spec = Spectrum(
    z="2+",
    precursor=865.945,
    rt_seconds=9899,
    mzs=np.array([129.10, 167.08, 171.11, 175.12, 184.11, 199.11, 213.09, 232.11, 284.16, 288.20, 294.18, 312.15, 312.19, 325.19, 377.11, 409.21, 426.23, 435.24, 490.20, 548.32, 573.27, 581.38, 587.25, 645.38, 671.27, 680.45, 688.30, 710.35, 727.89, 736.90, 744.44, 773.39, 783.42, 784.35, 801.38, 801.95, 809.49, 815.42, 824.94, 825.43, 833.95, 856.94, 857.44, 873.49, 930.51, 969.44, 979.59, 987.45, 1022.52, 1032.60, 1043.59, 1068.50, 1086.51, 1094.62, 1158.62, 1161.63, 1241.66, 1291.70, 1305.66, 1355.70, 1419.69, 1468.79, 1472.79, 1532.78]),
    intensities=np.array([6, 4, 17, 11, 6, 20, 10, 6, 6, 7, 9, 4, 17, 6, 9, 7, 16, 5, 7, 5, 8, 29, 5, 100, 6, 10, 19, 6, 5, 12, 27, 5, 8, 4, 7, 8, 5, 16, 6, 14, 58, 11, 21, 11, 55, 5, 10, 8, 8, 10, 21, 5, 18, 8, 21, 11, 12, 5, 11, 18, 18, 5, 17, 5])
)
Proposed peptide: TPINM(ox)DLGEVPIM(ox)LR, confident
Elemental formula: C74H127N19O24S2 | Matched intensity: 84% | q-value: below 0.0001 | Organism: Drosophila melanogaster | Order not fixed by the main ion series: none
Peak assignments:
* 175.12 = y1
* 288.20 = y2
* 435.24 = y3
* 548.32 = y4
* 645.38 = y5
* 744.44 = y6
* 873.49 = y7
* 930.51 = y8
* 1043.59 = y9
* 1158.62 = y10
* 1305.66 = y11
* 1419.69 = y12
* 710.35 = y12++
* 1532.78 = y13
* 815.42 = y14++
* 199.11 = b2
* 312.19 = b3
* 426.23 = b4
* 573.27 = b5
* 688.30 = b6
* 801.38 = b7
* 987.45 = b9
* 1086.51 = b10
* 581.38 = y5-CH4SO
* 680.45 = y6-CH4SO
* 809.49 = y7-CH4SO
* 979.59 = y9-CH4SO
* 1094.62 = y10-CH4SO
* 1241.66 = y11-CH4SO
* 1355.70 = y12-CH4SO
* 1468.79 = y13-CH4SO
* 783.42 = y14-CH4SO++
* 294.18 = b3-H2O
* 409.21 = b4-NH3
* 671.27 = b6-NH3
* 784.35 = b7-NH3
* 969.44 = b9-H2O
* 1022.52 = b10-CH4SO
* 1068.50 = b10-H2O
* 171.11 = a2
* 773.39 = a7
* 833.95 = prec-CH4SO++
* 856.94 = prec-H2O++
* 857.44 = prec-NH3++
* 325.19 = int. PIN
* 377.11 = int. NM(ox)D
* 490.20 = int. INM(ox)D
* 587.25 = int. PINM(ox)D

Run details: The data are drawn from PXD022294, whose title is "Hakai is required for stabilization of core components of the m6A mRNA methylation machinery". This one is from Drosophila melanogaster. Conditions of this sample: strain: S2R+; material: cells; genotype: control knockdown (lacZ dsRNA). The protease here was trypsin. Acquisition: HCD on Q Exactive Plus.